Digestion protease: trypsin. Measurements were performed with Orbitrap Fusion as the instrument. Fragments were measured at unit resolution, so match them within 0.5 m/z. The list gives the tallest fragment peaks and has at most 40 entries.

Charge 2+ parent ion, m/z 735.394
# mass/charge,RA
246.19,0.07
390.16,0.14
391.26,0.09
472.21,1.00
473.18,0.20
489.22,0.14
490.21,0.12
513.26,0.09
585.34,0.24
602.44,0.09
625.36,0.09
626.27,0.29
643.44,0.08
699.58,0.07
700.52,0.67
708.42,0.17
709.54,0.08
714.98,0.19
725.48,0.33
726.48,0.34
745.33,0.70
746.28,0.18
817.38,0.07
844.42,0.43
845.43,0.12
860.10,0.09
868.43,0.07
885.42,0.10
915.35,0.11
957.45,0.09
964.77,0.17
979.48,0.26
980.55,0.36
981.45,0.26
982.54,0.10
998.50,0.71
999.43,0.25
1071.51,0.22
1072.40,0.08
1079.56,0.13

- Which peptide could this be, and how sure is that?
  ALDVNLVC(cam)IPEAR
Confidence in the match: 99%

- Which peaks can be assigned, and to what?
  y2+ (246.19), y4+ (472.21), y4+ iso1 (473.18), b5+ (513.26), y5+ (585.34), b6+ (626.27), y11++ (643.44), b7-NH3+ (708.42), b7-NH3+ iso1 (709.54), b7+ (725.48), p-H2O++ (726.48), y6+ (745.33), y6+ iso1 (746.28), y7+ (844.42), y7+ iso1 (845.43), b8-NH3+ (868.43), b8+ (885.42), y8+ (957.45), b9-H2O+ (980.55), b9+ (998.50), b9+ iso1 (999.43), y9+ (1071.51), y9+ iso1 (1072.40)

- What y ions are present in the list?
  y2, y4, y5, y6, y7, y8, y9 and y11.

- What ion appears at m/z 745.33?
  Peak m/z 745.33 -> y6+: the last 6 residues (CIPEAR), charge 1+.